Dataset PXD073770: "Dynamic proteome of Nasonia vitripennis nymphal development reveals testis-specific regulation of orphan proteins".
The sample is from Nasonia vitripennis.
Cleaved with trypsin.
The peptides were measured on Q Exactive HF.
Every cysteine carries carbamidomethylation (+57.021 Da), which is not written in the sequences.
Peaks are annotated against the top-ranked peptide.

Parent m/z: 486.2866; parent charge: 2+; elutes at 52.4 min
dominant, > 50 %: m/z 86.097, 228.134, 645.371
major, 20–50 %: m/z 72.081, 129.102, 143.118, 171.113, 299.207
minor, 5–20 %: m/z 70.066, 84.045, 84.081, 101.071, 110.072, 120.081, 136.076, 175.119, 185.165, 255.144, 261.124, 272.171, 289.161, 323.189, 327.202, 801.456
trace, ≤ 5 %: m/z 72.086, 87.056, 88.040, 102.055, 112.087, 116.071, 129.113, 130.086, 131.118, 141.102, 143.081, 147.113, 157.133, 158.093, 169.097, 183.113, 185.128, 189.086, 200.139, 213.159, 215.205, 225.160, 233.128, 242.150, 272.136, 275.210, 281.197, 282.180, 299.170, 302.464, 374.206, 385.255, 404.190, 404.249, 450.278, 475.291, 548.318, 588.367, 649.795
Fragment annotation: 175.119: y1 +R, 272.171: y2 +P, 385.255: y3 +I, 548.318: y4 +Y, 645.371: y5 +P, 323.189: y5^2+, 801.456: y7 +GV, 171.113: b2 +AV, 228.134: b3 +G, 327.202: b4 +V, 158.093: y1-NH3, 255.144: y2-NH3, 143.118: a2, 200.139: a3, 299.207: a4, 233.128: int(PY-CO), 261.124: int(PY), 374.206: int(PYI), 70.066: P immonium, 72.081: V immonium, 86.097: L/I immonium, 112.087: R-NH3 immonium, 129.113: R immonium, 136.076: Y immonium
First choice: AVGVPYIPR
Probability correct: 0.99
Chemical formula: C46H74N12O11 | Calculated monoisotopic mass: 970.5600 Da | Mass error: -1.4 ppm | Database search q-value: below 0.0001 | Species: Nasonia vitripennis | Order not shown by the fragments: A1-V2